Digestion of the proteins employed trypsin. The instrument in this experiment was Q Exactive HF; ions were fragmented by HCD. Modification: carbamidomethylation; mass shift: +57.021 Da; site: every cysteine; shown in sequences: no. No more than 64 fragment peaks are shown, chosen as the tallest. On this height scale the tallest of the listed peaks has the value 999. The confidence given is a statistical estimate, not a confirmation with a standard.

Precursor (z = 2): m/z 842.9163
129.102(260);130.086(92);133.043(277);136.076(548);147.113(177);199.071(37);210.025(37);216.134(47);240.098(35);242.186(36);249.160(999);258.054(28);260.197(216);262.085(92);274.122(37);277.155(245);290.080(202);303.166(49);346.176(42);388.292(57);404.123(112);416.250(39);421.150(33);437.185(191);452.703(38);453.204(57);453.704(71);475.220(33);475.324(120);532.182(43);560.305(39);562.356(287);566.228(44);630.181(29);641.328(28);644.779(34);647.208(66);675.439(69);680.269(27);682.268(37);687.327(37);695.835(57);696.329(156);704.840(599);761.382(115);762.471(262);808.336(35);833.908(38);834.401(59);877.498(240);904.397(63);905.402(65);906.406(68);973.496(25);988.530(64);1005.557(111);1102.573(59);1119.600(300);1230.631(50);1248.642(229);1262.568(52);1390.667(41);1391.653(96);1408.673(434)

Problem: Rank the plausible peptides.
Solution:
1) YICENQDSISSKLK: secure

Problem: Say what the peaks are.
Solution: 249.160 a2; 704.840 y12^2+; 136.076 imm. Y; 1408.673 y12; 1119.600 y10; 562.356 y5; 133.043 imm. C(cam); 762.471 y7; 129.102 y1-H2O; 277.155 b2; 877.498 y8; 1248.642 y11; 260.197 y2; 290.080 internal-CE; 437.185 b3; 147.113 y1; 696.329 y12-NH3^2+; 475.324 y4; 761.382 y13^2+; 404.123 internal-CEN; 1005.557 y9; 1391.653 y12-NH3; 262.085 internal-CE-CO; 130.086 y1-NH3; 675.439 y6; 988.530 y9-NH3; 1102.573 y10-NH3; 834.401 precursor-NH3^2+; 388.292 y3; 695.835 y12-H2O^2+; 1230.631 y11-H2O; 303.166 internal-SSK; 216.134 internal-SK; 566.228 b4; 532.182 internal-CENQ; 1390.667 y12-H2O; 560.305 y10^2+; 416.250 internal-ISSK; 833.908 precursor-H2O^2+; 274.122 internal-IC; 242.186 y2-H2O; 808.336 b6; 680.269 b5

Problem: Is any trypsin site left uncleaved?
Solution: 1, namely after K12.

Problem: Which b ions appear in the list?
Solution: b2, b3, b4, b5 and b6.

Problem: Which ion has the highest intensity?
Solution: Peak m/z 249.160 -> a2: the first 2 residues (YI), charge 1+, minus CO.

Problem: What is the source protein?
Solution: Albumin (ALB, P02768), residues 287 to 300.